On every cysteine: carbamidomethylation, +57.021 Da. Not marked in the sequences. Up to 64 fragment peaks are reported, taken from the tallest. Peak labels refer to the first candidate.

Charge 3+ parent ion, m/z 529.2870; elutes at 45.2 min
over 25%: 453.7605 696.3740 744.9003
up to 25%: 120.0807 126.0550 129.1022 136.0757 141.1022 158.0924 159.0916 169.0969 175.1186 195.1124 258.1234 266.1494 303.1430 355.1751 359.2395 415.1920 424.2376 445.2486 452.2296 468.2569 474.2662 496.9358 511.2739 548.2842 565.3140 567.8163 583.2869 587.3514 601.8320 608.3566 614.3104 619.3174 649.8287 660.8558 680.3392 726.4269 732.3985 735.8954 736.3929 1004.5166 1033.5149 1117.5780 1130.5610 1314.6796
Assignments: {"175.1186": "y1 +R", "359.2395": "y3 +AL", "474.2662": "y4 +D", "587.3514": "y5 +L", "453.7605": "y7++ +YR", "511.2739": "y8++ +D", "567.8163": "y9++ +I", "660.8558": "y10++ +W", "696.3740": "y11++ +A", "744.9003": "y12++ +P", "496.9358": "y12+++", "195.1124": "b2 +PP", "266.1494": "b3 +A", "452.2296": "b4 +W", "565.3140": "b5 +I", "680.3392": "b6 +D", "614.3104": "b10++", "649.8287": "b11++ +A", "158.0924": "y1-NH3", "726.4269": "y6-NH3", "445.2486": "y7-NH3++", "1004.5166": "y8-NH3", "735.8954": "y12-H2O++", "736.3929": "y12-NH3++", "548.2842": "b9-NH3++", "141.1022": "internal PA-CO", "169.0969": "internal PA", "258.1234": "internal AW", "355.1751": "internal PAW", "468.2569": "internal PAWI", "583.2869": "internal PAWID", "136.0757": "imm. Y", "159.0916": "imm. W"}
Candidate peptides: {"PPAWIDYRLDALR": 0.99}
Mods: none | Monoisotopic mass: 1584.8413 Da | Intensity explained: 94% | Bond coverage: 11 of 12 | Precursor neutral mass: 1584.839 Da | Residues whose order the peaks leave open: Y7-R8

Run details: The sample: run type: standard. Acquired with HCD fragmentation. Sample: chemically synthesised peptides.